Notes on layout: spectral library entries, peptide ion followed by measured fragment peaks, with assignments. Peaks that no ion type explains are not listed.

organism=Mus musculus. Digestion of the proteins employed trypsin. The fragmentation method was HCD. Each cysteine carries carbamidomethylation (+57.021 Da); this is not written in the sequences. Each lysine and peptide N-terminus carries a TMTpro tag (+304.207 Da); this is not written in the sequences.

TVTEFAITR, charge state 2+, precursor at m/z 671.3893
120.081; 542 imm(F)
158.092; 150 y1-NH3
175.119; 855 y1
259.140; 407 y2-NH3
276.167; 139 y2
305.213; 81 cleaved tag
372.224; 98 y3-NH3
389.251; 74 y3
406.263; 280 b1
449.204; 49 internal-TEFA
460.288; 82 y4
505.332; 184 b2
606.380; 156 b3
607.356; 737 y5
662.384; 401 prec-H2O++
707.428; 74 a4
717.413; 55 b4-H2O
735.422; 922 b4
736.394; 121 y6
837.447; 332 y7
882.491; 424 b5
925.533; 49 a6
936.515; 410 y8
953.527; 999 b6
1066.611; 369 b7
Confidence: confident

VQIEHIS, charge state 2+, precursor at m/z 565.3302
219.134; 27 y2
223.156; 64 internal-HI-CO
239.114; 13 internal-EH-CO
249.098; 30 internal-EH-H2O
251.151; 80 internal-HI
267.109; 62 internal-EH
305.215; 17 cleaved tag
356.193; 77 y3
376.288; 17 a1
380.193; 23 internal-IEH
404.283; 96 b1
447.262; 23 b5-H2O++
456.267; 930 b5++
485.236; 12 y4
512.810; 138 b6++
532.342; 232 b2
556.325; 42 prec-H2O++
617.431; 34 a3
645.426; 209 b3
746.474; 55 a4
774.468; 999 b4
883.534; 23 a5
911.528; 88 b5
Confidence: confident

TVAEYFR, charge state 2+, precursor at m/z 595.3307
120.081; 468 imm(F)
136.076; 479 imm(Y)
157.109; 30 y1-H2O
158.093; 191 y1-NH3
175.119; 793 y1
300.156; 36 internal-VAE
305.161; 270 y2-NH3
305.215; 38 cleaved tag
322.188; 77 y2
364.151; 31 internal-AEY
406.263; 176 b1
468.225; 123 y3-NH3
477.337; 34 a2
485.251; 553 y3
505.332; 184 b2
576.368; 256 b3
586.326; 156 prec-H2O++
614.296; 47 y4
677.417; 90 a4
685.330; 109 y5
705.411; 999 b4
784.399; 188 y6
840.479; 109 a5
868.475; 568 b5
1015.549; 147 b6
Confidence: confident